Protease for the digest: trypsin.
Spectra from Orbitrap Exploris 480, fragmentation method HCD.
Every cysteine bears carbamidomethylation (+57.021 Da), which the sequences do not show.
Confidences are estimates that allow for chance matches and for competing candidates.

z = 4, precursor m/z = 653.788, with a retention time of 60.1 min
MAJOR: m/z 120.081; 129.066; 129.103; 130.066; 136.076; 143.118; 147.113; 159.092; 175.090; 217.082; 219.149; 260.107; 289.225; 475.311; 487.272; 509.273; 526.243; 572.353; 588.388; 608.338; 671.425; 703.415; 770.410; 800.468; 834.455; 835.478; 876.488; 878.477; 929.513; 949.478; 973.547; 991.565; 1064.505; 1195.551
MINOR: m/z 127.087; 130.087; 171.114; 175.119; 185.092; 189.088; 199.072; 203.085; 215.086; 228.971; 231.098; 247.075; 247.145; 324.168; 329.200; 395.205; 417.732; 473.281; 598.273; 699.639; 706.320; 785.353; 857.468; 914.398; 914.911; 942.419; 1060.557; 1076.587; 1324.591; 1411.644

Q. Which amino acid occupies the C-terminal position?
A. Lysine, K.

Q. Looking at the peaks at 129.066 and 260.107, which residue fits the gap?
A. The gap is 131.041, which matches methionine (M), residue mass 131.040.

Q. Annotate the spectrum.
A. y8 = 1064.505 | b2 = 129.066 | y7 = 949.478 | y9 = 1195.551 | y6 = 834.455 | immonium W = 159.092 | y4 = 588.388 | y5 = 703.415 | y3 = 475.311 | y2 = 289.225 | b3 = 260.107 | y1-H2O = 129.103 | y1 = 147.113 | y9²⁺ = 598.273 | b8 = 785.353 | y14²⁺ = 914.398 | y1-NH3 = 130.087 | y11²⁺ = 706.320 | y6²⁺ = 417.732 | internal-SVH = 324.168 | internal-ASVH = 395.205 | y11 = 1411.644

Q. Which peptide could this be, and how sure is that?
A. GAMASVHMWTETDMDDMDIWK[+14.0157]K
Estimated probability: 0.90
Alternative assignments: n/a

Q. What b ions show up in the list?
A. b2, b3 and b8.

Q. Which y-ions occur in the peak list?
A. y1, y2, y3, y4, y5, y6, y7, y8, y9, y11 and y14.

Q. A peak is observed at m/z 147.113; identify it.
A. m/z 147.113 represents y1, namely the last residue (K), charge 1+.

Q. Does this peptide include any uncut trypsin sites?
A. Zero missed sites.